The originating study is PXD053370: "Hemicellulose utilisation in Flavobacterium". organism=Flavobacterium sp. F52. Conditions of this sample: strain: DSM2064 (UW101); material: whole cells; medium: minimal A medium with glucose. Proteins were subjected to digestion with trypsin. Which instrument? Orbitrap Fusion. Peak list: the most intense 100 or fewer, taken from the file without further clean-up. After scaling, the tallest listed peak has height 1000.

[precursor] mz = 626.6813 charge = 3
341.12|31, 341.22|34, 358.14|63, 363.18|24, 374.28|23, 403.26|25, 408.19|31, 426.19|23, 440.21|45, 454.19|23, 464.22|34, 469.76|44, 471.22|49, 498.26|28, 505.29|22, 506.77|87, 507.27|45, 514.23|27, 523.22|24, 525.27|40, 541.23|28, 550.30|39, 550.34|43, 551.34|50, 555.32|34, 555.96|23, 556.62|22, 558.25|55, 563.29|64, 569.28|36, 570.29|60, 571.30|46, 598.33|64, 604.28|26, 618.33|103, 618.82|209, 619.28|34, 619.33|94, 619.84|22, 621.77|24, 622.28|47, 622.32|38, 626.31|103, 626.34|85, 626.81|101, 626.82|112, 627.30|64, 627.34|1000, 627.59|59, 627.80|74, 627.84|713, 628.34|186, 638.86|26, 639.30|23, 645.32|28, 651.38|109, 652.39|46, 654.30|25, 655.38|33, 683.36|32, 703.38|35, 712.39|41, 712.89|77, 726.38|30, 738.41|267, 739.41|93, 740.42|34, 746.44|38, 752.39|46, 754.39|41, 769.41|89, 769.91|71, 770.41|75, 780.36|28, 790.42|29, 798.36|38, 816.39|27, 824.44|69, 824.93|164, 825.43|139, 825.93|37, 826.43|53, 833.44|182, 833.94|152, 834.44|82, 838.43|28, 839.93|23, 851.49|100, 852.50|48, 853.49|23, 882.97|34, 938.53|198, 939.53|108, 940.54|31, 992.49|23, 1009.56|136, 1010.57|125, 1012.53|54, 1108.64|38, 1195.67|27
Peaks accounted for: 403.26 [y4] | 550.34 [y5] | 651.38 [y6] | 738.41 [y7] | 851.49 [y8] | 938.53 [y9] | 469.76 [y9++] | 1009.56 [y10] | 505.29 [y10++] | 1108.64 [y11] | 1195.67 [y12] | 598.33 [y12++] | 712.39 [y14++] | 769.41 [y15++] | 833.44 [y16++] | 555.96 [y16+++] | 882.97 [y17++] | 341.22 [b3] | 570.29 [b5] | 683.36 [b6] | 770.41 [b7] | 703.38 [y14-H2O++] | 824.44 [y16-H2O++] | 824.93 [y16-NH3++] | 752.39 [b7-H2O] | 358.14 [int. QND] | 471.22 [int. QNDL] | 652.39 [y6 iso1] | 739.41 [y7 iso1] | 740.42 [y7 iso2] | 769.91 [y15++ iso1] | 825.43 [y16-NH3++ iso1] | 833.94 [y16++ iso1] | 834.44 [y16++ iso2] | 852.50 [y8 iso1] | 939.53 [y9 iso1] | 940.54 [y9 iso2] | 1010.57 [y10 iso1]
Rank 1: LVQNDLSVASLSTFAGKK
P(correct): 99%
Elemental formula: C83H140N22O27
Calculated monoisotopic mass: 1877.0258 Da
Explained intensity: 39%
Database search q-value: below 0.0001
Residues whose order the peaks leave open: A15-K18